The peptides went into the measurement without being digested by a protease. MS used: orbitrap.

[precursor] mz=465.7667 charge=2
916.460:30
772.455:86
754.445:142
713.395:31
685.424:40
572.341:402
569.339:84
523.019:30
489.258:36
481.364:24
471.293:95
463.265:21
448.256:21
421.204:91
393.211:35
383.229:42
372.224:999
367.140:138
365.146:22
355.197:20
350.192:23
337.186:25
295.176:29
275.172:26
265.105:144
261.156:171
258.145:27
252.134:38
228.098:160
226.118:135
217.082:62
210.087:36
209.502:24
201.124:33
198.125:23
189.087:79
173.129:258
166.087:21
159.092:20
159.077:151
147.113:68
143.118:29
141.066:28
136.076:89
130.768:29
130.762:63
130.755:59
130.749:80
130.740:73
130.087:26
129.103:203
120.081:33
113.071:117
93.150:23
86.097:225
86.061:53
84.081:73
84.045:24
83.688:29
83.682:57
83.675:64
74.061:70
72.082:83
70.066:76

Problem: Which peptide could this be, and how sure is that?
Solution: GTSITVPQK
Confidence: confident

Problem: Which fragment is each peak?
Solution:
- 70.07: immonium P
- 72.08: immonium V
- 74.06: immonium T
- 84.05: immonium Q-NH3
- 84.08: immonium K-NH3
- 86.10: immonium L/I
- 129.10: y1-H2O
- 130.09: y1-NH3
- 141.07: b2-H2O
- 147.11: y1
- 159.08: b2
- 173.13: internal SI-CO
- 189.09: internal TS
- 198.13: internal PQ-CO
- 201.12: internal SI
- 226.12: internal PQ
- 228.10: b3-H2O
- 258.15: y2-NH3
- 275.17: y2
- 355.20: y3-NH3
- 372.22: y3
- 471.29: y4
- 572.34: y5
- 685.42: y6
- 754.45: y7-H2O
- 772.46: y7

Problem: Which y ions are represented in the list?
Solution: y1, y2, y3, y4, y5, y6 and y7.

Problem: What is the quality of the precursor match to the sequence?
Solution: Taking 465.7664 as the calculated m/z, the error equals +0.7 ppm.

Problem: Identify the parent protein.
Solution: Putative divalent cation/proton antiporter TMEM165 (TMEM165, Q9HC07), residues 219 to 227.

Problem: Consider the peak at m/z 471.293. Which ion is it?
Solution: Ion: y4. m/z: 471.293. Corresponds to the last 4 residues (VPQK), charge 1+.